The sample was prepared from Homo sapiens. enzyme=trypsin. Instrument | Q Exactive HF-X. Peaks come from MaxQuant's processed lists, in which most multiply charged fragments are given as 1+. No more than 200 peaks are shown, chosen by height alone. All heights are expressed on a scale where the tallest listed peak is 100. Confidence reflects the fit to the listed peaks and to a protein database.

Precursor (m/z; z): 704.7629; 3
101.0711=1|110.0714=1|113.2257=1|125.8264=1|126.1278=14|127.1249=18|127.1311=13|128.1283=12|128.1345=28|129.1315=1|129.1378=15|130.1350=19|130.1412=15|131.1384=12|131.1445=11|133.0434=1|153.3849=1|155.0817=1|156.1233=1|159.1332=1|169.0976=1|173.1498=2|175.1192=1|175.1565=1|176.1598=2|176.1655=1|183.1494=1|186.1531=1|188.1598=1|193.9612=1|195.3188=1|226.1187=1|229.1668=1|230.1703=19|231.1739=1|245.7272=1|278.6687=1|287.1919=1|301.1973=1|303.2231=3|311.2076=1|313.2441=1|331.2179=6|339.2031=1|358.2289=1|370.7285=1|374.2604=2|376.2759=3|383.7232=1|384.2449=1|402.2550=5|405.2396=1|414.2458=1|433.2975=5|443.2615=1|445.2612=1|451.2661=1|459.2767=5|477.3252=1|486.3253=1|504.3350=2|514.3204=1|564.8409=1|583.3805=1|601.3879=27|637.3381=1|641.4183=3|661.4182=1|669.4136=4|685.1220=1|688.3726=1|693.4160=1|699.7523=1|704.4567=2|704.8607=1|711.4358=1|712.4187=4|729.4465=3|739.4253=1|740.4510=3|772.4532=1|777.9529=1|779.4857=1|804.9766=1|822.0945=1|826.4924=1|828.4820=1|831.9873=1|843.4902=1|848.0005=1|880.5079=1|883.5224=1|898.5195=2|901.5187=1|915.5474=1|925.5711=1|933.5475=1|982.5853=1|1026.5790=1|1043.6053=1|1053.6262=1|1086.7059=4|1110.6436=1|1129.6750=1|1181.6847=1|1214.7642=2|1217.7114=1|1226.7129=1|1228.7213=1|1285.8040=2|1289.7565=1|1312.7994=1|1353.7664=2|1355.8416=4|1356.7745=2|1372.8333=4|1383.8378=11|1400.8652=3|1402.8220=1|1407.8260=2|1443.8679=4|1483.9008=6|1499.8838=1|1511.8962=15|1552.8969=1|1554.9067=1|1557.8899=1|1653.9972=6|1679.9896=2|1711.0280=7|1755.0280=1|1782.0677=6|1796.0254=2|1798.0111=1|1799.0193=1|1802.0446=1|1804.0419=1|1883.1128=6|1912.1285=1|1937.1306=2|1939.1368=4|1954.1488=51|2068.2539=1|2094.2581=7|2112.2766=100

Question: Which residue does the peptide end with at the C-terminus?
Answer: Lysine, written K.

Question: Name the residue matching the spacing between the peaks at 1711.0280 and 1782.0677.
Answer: The spacing of 71.0397 matches alanine (A), whose residue mass is 71.0371.

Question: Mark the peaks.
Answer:
- y(1)+ +K(+229.16), 376.2759
- y(2)+ +G, 433.2975
- y(3)+ +A, 504.3350
- y(4)+ +P, 601.3879
- y(4)++, 301.1973
- y(5)+ +Q, 729.4465
- y(6)+ +K(+229.16), 1086.7059
- y(7)+ +Q, 1214.7642
- y(8)+ +A, 1285.8040
- y(9)+ +S, 1372.8333
- y(10)+ +A, 1443.8679
- y(12)+ +PI, 1653.9972
- y(13)+ +G, 1711.0280
- y(14)+ +A, 1782.0677
- b(1)+ +(+229.16)-T, 331.2179
- b(2)+ +A, 402.2550
- b(3)+ +G, 459.2767
- b(5)+ +PI, 669.4136
- b(6)+ +A, 740.4510
- b(8)+ +SA, 898.5195
- b(9)+ +Q, 1026.5790
- b(10)+ +K(+229.16), 1383.8378
- b(11)+ +Q, 1511.8962
- b(12)++ +P, 804.9766
- b(13)+ +A, 1679.9896
- y(3)-H2O+, 486.3253
- y(4)-H2O+, 583.3805
- y(5)-NH3+, 712.4187
- b(2)-H2O+, 384.2449
- b(8)-H2O+, 880.5079
- b(13)-NH3++, 831.9873
- a(1)+, 303.2231
- a(2)+, 374.2604
- a(5)+, 641.4183
- a(10)+, 1355.8416
- a(11)+, 1483.9008
- precursor+, 2112.2766
- AGP internal, 226.1187
- AGPI internal, 339.2031
- QK(+229.16)QP internal, 711.4358
- imm(Q), 101.0711
- tag ion, 230.1703
- reporter ion, 126.1278
- reporter ion, 127.1249
- reporter ion, 127.1311
- reporter ion, 128.1283
- reporter ion, 128.1345
- reporter ion, 129.1315
- reporter ion, 129.1378
- reporter ion, 130.1350
- reporter ion, 130.1412
- reporter ion, 131.1384
- reporter ion, 131.1445
- tag ion isotope, 231.1739

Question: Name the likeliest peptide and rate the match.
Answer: (+229.16)-TAGPIASAQK(+229.16)QPAGK(+229.16) (99%)

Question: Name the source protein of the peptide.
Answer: Microtubule-associated protein 4 (MAP4, P27816), residues 977 to 991.

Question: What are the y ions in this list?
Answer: y1, y2, y3, y4, y5, y6, y7, y8, y9, y10, y12, y13 and y14.

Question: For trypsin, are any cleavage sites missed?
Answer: n = 1; after K10.

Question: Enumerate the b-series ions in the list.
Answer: b1, b2, b3, b5, b6, b8, b9, b10, b11, b12 and b13.